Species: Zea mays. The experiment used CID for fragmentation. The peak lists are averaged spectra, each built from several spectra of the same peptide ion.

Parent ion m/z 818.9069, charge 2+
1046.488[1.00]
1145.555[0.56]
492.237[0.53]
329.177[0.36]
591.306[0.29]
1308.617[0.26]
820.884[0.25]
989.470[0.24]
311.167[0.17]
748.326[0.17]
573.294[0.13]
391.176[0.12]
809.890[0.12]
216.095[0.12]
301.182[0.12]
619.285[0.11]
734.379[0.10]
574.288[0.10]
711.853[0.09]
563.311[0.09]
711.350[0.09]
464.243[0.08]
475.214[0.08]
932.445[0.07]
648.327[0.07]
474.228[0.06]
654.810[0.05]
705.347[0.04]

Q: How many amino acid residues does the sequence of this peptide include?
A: It contains 15 residues.

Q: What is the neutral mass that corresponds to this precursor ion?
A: 1635.799 Da; that is (m/z − 1.00728) times 2.

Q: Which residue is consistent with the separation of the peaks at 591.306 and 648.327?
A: Gap: 57.021 | Match: glycine (G) | Residue mass: 57.021

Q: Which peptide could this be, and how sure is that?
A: NTLYVGGLAEEVDEK, almost certain, 99%

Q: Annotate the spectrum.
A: 216.10: b2; 301.18: a3; 311.17: b3-H2O; 329.18: b3; 391.18: y3; 464.24: a4; 474.23: b4-H2O; 475.21: b4-NH3; 492.24: b4; 563.31: a5; 591.31: b5; 619.29: y5; 648.33: b6; 654.81: y12^2; 705.35: b7; 711.35: y13^2; 711.85: y13^2 M+1; 748.33: y6; 809.89: parent-H2O^2; 932.45: y8; 989.47: y9; 1046.49: y10; 1145.56: y11; 1308.62: y12

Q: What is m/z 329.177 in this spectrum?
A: The signal at m/z 329.177 corresponds to b3, namely the first 3 residues (NTL), charge 1+.